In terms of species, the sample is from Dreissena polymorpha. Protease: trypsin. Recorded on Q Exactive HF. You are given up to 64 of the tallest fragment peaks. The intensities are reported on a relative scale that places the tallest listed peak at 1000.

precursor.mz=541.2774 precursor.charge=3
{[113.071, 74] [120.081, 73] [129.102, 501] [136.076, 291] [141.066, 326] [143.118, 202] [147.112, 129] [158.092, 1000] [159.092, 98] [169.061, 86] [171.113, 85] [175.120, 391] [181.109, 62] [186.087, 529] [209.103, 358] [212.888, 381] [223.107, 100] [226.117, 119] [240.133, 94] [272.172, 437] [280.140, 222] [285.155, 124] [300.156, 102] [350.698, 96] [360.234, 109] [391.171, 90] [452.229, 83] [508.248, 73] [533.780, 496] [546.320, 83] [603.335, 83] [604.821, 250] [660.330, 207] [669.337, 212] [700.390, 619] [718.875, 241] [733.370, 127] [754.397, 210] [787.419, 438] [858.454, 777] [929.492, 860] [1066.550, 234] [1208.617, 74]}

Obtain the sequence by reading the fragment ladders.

Precursor record: m/z 541.2774 | charge 3+ | neutral mass 1620.810 Da.

y ladder from the C-terminus, baseline water + proton = 19.018:
y1 175.120: +156.102 = R
y3 360.234: +185.114 = possibly G + K
y4 546.320: +186.086 = W
y5 603.335: +57.015 = G
y6 700.390: +97.055 = P
y7 787.419: +87.029 = S
y8 858.454: +71.035 = A
y9 929.492: +71.038 = A
y10 1066.550: +137.058 = H
y12 1208.617: +142.067 = a mass that would fit A + A
From the last y ion to the whole peptide (MH+): 413.20 = residues left unassigned

Reading from the N-terminal end, the b series starts at a proton (1.007):
b2 186.087: +185.080 = possibly A + N, or G + Q
b3 285.155: +99.068 = V

From b 285.155, y 1208.617 and the neutral mass: 129.05 = E

Putting the steps together: <gap 185.080>VE<gap 142.067>HAASPGW<gap 185.114>R. This is not a full sequence.

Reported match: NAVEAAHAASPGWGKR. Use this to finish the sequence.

The gap of 185.080 is NA, calculated 185.080.
The gap of 142.067 is AA, calculated 142.074.
The gap of 185.114 is GK, calculated 185.116.
Total: 1620.812 Da calculated, 1620.810 Da from the precursor.

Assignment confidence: 99%
Fragment assignments: [(143.118, "int AV-CO"), (158.092, "a2"), (159.092, "W immonium"), (169.061, "b2-NH3"), (171.113, "int AV"), (175.120, "y1"), (181.109, "int AH-CO"), (186.087, "b2"), (209.103, "int AH"), (280.140, "int AAH"), (285.155, "b3"), (300.156, "int AVE"), (350.698, "y6++"), (360.234, "y3"), (533.780, "y10++"), (546.320, "y4"), (603.335, "y5"), (604.821, "y12++"), (660.330, "y13-H2O++"), (669.337, "y13++"), (700.390, "y6"), (718.875, "y14++"), (754.397, "y15++"), (787.419, "y7"), (858.454, "y8"), (929.492, "y9"), (1066.550, "y10"), (1208.617, "y12")]